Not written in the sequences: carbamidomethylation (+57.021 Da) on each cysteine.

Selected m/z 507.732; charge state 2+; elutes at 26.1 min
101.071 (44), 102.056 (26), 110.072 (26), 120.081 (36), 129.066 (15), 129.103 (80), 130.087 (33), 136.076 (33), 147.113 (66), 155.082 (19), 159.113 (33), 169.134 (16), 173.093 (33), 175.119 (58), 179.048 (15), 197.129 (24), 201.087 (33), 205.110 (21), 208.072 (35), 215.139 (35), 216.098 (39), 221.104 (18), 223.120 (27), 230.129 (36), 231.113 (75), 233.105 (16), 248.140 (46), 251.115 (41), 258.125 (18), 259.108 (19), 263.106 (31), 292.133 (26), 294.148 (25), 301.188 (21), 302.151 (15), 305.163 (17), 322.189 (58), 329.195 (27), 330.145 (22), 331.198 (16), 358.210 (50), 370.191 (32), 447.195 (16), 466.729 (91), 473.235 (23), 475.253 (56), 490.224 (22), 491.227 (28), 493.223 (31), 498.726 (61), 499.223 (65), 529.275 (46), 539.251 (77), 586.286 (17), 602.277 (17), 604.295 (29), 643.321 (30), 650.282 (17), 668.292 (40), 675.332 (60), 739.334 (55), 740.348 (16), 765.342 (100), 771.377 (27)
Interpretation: QFAEGSTM[Oxidation]K
Probability correct: 0.99
Mods: oxidation on M8 | Molecular formula: C42H67N11O16S | Calculated mass: 1013.4488 Da | Explained intensity: 40% | Backbone bonds with an ion: 5 of 8 | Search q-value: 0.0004 | Protein match: Protein unc-45 homolog A (UNC45A, A0A1D5P9T4) | Location: 503-511 | Species: Gallus gallus | Measured neutral mass: 1013.449 Da | Order taken from the database: Q1-F2, G5-T7
Peak annotations:
101.071: a1
102.056: Imm-E
120.081: Imm-F
129.103: y1-H2O
130.087: y1-NH3
147.113: y1
233.105: y4-NH3++
248.140: a2
258.125: b2-H2O
259.108: b2-NH3
294.148: y2
330.145: b3-NH3
331.198: y3-CH4SO
475.253: y5-CH4SO
498.726: precursor-H2O++
499.223: precursor-NH3++
539.251: y5
604.295: y6-CH4SO
650.282: y6-H2O
668.292: y6
675.332: y7-CH4SO
739.334: y7

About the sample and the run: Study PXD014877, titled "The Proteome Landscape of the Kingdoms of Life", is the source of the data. Sample conditions: organism: Gallus gallus; fraction: high-pH fraction 7. Cleaved with trypsin. The fragmentation method was HCD, and the measurements were made on Q Exactive.